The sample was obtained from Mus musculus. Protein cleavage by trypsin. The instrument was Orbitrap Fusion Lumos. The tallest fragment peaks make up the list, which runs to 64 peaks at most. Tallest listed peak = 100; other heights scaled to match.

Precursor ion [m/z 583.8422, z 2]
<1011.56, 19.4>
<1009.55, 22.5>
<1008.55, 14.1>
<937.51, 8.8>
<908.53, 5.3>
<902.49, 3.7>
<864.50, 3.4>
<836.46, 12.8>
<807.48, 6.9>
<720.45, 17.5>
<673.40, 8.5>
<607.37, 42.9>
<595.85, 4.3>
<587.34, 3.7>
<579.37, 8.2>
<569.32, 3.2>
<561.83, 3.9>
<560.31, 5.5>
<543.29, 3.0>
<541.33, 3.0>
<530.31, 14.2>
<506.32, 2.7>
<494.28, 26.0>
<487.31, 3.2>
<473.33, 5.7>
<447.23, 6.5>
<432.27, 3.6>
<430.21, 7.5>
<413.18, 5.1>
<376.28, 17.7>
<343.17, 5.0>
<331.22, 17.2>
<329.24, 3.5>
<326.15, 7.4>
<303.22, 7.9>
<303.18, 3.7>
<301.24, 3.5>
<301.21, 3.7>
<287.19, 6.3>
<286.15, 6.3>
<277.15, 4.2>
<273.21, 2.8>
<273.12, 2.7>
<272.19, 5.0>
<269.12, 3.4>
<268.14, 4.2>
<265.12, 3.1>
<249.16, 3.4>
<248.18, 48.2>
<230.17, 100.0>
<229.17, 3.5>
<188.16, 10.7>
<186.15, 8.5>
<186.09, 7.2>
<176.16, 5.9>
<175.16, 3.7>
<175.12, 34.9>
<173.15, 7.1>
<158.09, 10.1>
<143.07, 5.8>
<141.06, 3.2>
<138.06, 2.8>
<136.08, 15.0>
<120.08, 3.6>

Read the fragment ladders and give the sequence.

The uncharged mass of the precursor at m/z 583.8422 (2+) is 1165.670 Da.

y series, C-terminal end first, starting from the mass of water plus a proton (19.018):
y1 175.12: +156.10 = R
y2 303.18: +128.06 = Q
y4 447.23: +144.05 = possibly G + S (order not shown)
y5 560.31: +113.08 = L/I
y6 673.40: +113.09 = L/I
y7 836.46: +163.06 = Y
What is left from the last y ion to MH+: 330.22 = T with the terminal +229.16

Here is the b series, read from the N-terminus and starting from a proton (1.007):
b1 331.22: +330.21 = T with the terminal +229.16
b2 494.28: +163.06 = Y
b3 607.37: +113.09 = L/I
b4 720.45: +113.08 = L/I
b5 807.48: +87.03 = S
b6 864.50: +57.02 = G
Step from the final b ion to the whole peptide (MH+ - H2O): 284.17 = possibly Q + R (order not shown)

The peptide in the match is (+229.16)-TYLISGQR, at 1165.666 Da by calculation. Telling L from I takes more than these masses.

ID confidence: 0.99
Fragment ions:
175.12  y1
303.18  y2
447.23  y4
560.31  y5
673.40  y6
836.46  y7
331.22  b1
494.28  b2
607.37  b3
720.45  b4
807.48  b5
864.50  b6
158.09  y1-NH3
286.15  y2-NH3
343.17  y3-NH3
430.21  y4-NH3
543.29  y5-NH3
303.22  a1
579.37  a3
273.12  internal SGQ
136.08  immonium Y
230.17  whole tag